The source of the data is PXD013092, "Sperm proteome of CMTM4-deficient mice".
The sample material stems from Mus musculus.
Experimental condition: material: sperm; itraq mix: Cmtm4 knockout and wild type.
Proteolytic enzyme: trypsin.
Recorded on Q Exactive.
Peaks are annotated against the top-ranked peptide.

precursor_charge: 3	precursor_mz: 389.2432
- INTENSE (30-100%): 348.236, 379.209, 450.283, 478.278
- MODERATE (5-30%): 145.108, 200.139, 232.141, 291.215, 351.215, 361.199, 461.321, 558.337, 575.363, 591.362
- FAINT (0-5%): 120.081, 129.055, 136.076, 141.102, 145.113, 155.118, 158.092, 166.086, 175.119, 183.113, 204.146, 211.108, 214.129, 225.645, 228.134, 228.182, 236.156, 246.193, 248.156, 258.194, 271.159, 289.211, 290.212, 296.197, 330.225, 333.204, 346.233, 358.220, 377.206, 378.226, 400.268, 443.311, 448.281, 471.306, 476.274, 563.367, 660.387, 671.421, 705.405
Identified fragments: 291.215 = y1 +K[+144.1021] | 348.236 = y2 +G | 461.321 = y3 +L | 575.363 = y4 +N | 232.141 = b1 +[+144.1021]-S | 379.209 = b2 +F | 478.278 = b3 +V | 591.362 = b4 +L | 705.405 = b5 +N | 330.225 = y2-H2O | 443.311 = y3-H2O | 558.337 = y4-NH3 | 671.421 = y5-NH3 | 361.199 = b2-H2O | 204.146 = a1 | 351.215 = a2 | 450.283 = a3 | 563.367 = a4 | 200.139 = internal LN-CO | 228.134 = internal LN | 120.081 = F immonium | 145.108 = tag ion
Call: [+144.1021]-SFVLNLGK[+144.1021]
How sure: almost certain
Modifications: an iTRAQ 4-plex tag on the N-terminus and an iTRAQ 4-plex tag on K8
Calculated mass: 1164.7110 Da
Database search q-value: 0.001
Stretches of unproven order: none